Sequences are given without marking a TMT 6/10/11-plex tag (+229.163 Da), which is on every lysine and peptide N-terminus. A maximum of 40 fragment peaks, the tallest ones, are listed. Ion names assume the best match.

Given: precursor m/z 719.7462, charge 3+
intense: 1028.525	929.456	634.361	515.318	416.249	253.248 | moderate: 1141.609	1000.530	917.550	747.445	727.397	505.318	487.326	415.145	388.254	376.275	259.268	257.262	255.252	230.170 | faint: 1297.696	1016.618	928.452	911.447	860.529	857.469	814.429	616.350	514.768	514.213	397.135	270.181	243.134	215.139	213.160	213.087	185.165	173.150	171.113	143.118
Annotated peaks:
| m/z | ion |
|---|---|
| 143.118 | internal-GL-CO |
| 171.113 | internal-GL |
| 185.165 | internal-VI-CO |
| 213.087 | internal-PD |
| 213.160 | internal-VI |
| 215.139 | internal-LE-CO |
| 230.170 | intact tag |
| 243.134 | internal-LE |
| 270.181 | internal-IVG |
| 376.275 | y1 |
| 388.254 | a1 |
| 415.145 | internal-PDSD |
| 416.249 | b1 |
| 487.326 | a2 |
| 505.318 | y2 |
| 514.213 | internal-PDSDV |
| 515.318 | b2 |
| 616.350 | y3-H2O |
| 634.361 | y3 |
| 727.397 | b4 |
| 747.445 | y4 |
| 814.429 | b5 |
| 860.529 | y5 |
| 911.447 | b6-H2O |
| 917.550 | y6 |
| 929.456 | b6 |
| 1000.530 | a7 |
| 1016.618 | y7 |
| 1028.525 | b7 |
| 1141.609 | b8 |
| 1297.696 | b10 |
Sequences that fit:
* WVPDSDVIVGLLEEK: 75%
* WVPDSDVIVGILEEK: 25%
Mass alone cannot separate the I and L versions.
Precursor neutral mass: 2156.217 Da

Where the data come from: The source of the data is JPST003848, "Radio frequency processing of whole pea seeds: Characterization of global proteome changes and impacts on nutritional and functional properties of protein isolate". Sample: Lathyrus oleraceus subsp. oleraceus. Conditions of this sample: material: seed protein isolate. The protease here was trypsin. The experiment used Q Exactive as its mass spectrometer.